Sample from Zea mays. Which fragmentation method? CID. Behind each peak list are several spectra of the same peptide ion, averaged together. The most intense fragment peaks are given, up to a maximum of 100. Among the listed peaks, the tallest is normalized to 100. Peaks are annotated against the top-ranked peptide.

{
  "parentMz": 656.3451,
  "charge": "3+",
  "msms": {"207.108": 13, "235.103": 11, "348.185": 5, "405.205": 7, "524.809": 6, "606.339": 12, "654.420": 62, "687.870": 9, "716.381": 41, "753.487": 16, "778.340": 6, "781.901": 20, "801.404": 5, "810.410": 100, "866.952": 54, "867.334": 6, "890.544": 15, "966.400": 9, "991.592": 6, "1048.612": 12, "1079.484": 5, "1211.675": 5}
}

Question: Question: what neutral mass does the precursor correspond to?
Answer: The value is 1966.013 Da, the product of (m/z − 1.00728) and 3.

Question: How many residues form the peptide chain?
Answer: It contains 18 residues.

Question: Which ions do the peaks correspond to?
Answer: 810.41 [y(15)++] | 654.42 [y(6)+] | 866.95 [y(16)++] | 716.38 [y(13)++] | 781.90 [y(14)++] | 753.49 [y(7)+] | 890.54 [y(8)+] | 207.11 [a(2)+] | 606.34 [y(11)++] | 1048.61 [y(10)+] | 235.10 [b(2)+] | 687.87 [y(12)++] | 405.21 [b(4)+] | 991.59 [y(9)+] | 524.81 [y(10)++] | 1211.68 [y(11)+] | 801.40 [y(15)-H2O++] | 348.19 [b(3)+]

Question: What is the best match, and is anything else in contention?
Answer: {"SFIGMGYYGTHVPAVVLR": "99%"}

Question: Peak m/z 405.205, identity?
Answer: The peak at m/z 405.205 comes from b(4)+, that is, the first 4 residues (SFIG), charge 1+.

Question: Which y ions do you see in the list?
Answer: y6, y7, y8, y9, y10, y11, y12, y13, y14, y15 and y16.

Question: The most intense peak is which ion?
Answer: The peak at m/z 810.410 comes from y(15)++, that is, the last 15 residues (GMGYYGTHVPAVVLR), charge 2+.

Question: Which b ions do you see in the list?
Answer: b2, b3 and b4.